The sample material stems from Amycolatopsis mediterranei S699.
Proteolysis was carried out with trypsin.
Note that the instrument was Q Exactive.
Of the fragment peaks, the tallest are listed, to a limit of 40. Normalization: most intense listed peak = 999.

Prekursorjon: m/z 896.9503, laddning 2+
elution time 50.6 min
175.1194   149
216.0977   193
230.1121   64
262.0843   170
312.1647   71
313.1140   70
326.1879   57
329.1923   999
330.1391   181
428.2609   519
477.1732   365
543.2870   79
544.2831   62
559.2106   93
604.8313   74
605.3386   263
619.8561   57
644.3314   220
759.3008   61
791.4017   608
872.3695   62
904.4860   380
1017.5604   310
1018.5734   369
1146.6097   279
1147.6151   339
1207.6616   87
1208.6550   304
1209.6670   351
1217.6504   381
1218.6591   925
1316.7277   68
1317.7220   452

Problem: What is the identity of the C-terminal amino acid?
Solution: R = arginine.

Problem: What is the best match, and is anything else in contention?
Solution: TNNM(ox)VAELIFTDVPGR - 0.99

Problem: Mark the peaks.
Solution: y1 +R at 175.12 | y3 +PG at 329.19 | y4 +V at 428.26 | y5 +D at 543.29 | y6 +T at 644.33 | y7 +F at 791.40 | y8 +I at 904.49 | y9 +L at 1017.56 | y10 +E at 1146.61 | y11 +A at 1217.65 | y12 +V at 1316.73 | b2 +TN at 216.10 | b3 +N at 330.14 | b4 +M(ox) at 477.17 | y3-NH3 at 312.16 | b3-NH3 at 313.11 | b5-NH3 at 559.21 | b7-NH3 at 759.30 | b8-NH3 at 872.37 | NM(ox) internal at 262.08 | y10 13C at 1147.62

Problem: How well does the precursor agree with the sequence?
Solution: Expected m/z 896.9485; deviation +2.0 ppm.

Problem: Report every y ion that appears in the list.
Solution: y1, y3, y4, y5, y6, y7, y8, y9, y10, y11 and y12.

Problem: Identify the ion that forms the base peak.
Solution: What appears at m/z 329.1923 is y3, namely the last 3 residues (PGR), charge 1+.